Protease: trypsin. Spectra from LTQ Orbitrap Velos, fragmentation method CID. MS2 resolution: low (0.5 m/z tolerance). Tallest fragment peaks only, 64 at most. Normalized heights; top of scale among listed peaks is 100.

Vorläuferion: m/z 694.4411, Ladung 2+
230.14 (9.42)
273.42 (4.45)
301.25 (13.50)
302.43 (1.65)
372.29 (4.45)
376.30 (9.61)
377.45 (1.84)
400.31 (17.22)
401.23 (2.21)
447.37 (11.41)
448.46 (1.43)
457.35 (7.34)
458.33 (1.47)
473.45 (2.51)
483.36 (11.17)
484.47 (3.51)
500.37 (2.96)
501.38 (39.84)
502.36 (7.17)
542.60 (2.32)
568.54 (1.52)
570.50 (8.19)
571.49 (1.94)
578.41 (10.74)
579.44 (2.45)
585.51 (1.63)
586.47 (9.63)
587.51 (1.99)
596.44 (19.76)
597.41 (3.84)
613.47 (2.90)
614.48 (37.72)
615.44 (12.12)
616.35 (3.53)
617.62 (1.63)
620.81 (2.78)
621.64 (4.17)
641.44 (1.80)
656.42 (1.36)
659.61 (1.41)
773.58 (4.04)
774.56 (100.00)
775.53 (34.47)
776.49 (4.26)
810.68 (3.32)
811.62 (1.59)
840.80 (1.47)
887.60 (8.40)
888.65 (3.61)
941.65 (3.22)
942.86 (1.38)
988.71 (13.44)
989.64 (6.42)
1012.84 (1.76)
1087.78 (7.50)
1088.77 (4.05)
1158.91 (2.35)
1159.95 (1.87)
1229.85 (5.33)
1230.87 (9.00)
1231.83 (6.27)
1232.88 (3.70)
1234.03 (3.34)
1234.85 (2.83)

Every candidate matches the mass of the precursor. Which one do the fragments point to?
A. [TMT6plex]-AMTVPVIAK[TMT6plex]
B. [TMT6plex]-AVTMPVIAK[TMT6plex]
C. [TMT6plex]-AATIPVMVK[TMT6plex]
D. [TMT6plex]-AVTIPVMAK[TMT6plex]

[TMT6plex]-AVTIPVMAK[TMT6plex], option D.

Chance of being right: 99%
Assigned peaks:
y5	774.56
b3	501.38
b4	614.48
y5 M+1	775.53
b4-H2O	596.44
b2	400.31
b1	301.25
y7	988.71
b4 M+1	615.44
y2	447.37
b3-H2O	483.36
y3	578.41
a4	586.47
y1	376.30
y6	887.60
y8	1087.78
b3 M+1	502.36
y7 M+1	989.64
a2	372.29
y8 M+1	1088.77
b4-H2O M+1	597.41
y6 M+1	888.65
b3-H2O M+1	484.47
b6	810.68
b7	941.65
a3	473.45
y3 M+1	579.44
b2 M+1	401.23
y1 M+1	377.45
b6 M+1	811.62
y2 M+1	448.46